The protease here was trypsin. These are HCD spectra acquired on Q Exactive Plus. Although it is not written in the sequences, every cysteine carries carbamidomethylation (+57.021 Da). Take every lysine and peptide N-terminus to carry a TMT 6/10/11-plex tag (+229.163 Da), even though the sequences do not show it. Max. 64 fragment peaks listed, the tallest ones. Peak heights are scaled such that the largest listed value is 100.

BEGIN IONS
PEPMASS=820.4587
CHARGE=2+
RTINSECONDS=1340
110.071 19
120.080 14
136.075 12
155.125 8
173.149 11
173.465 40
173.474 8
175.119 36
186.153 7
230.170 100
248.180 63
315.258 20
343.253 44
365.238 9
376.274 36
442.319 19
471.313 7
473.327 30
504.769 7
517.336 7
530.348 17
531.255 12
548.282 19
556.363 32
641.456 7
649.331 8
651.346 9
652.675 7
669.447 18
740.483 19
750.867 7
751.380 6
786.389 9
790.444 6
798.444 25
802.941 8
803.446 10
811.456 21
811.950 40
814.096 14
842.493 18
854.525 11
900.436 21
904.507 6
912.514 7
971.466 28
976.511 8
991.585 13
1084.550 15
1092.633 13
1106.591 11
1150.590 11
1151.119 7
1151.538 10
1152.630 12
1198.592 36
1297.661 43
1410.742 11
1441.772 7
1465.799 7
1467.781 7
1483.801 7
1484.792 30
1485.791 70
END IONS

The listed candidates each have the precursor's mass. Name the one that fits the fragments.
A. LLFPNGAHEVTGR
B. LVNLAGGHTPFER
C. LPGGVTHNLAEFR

B (LVNLAGGHTPFER).

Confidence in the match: 0.99
Ion assignments: 175.119 (y1), 548.282 (y4), 649.331 (y5), 786.389 (y6), 900.436 (y8), 971.466 (y9), 1084.550 (y10), 1198.592 (y11), 1297.661 (y12), 343.253 (b1), 442.319 (b2), 556.363 (b3), 669.447 (b4), 740.483 (b5), 854.525 (b7), 991.585 (b8), 1092.633 (b9), 1465.799 (b12), 531.255 (y4-NH3), 315.258 (a1), 641.456 (a4), 811.456 (precursor-H2O++), 811.950 (precursor-NH3++), 110.071 (immonium H), 120.080 (immonium F), 230.170 (intact tag)